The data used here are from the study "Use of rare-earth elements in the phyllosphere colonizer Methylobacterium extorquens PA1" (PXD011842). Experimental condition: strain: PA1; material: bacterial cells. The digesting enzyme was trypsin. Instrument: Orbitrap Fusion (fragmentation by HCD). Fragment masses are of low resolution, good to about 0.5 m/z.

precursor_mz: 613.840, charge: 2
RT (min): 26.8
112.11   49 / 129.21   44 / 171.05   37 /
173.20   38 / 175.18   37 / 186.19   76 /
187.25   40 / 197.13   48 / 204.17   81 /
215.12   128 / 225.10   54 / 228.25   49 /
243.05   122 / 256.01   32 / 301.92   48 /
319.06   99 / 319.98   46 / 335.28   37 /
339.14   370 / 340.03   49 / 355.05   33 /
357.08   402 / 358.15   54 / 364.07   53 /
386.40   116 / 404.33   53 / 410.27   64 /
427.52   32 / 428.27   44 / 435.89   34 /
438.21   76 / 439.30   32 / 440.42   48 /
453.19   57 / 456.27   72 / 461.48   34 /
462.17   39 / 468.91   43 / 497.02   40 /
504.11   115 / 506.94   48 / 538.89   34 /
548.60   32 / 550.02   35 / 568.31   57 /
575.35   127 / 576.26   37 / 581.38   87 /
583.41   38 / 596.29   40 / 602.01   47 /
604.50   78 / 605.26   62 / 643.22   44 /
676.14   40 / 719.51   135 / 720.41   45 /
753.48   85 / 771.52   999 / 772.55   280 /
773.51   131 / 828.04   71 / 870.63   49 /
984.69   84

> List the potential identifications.
ELNVPVAGKDGK
Conf.: 0.99

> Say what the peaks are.
y1-H2O = 129.21, y2-H2O = 186.19, y2 = 204.17, a2 = 215.12, b2-H2O = 225.10, b2 = 243.05, y3 = 319.06, b3-H2O = 339.14, b3 = 357.08, b3 isotope = 358.15, y8++ = 386.40, a4 = 428.27, b4-H2O = 438.21, b4 = 456.27, y5 = 504.11, y6 = 575.35, y6 isotope = 576.26, y8-H2O = 753.48, y8 = 771.52, y8 isotope = 772.55, y9 = 870.63, y10 = 984.69

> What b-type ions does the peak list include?
b2, b3 and b4.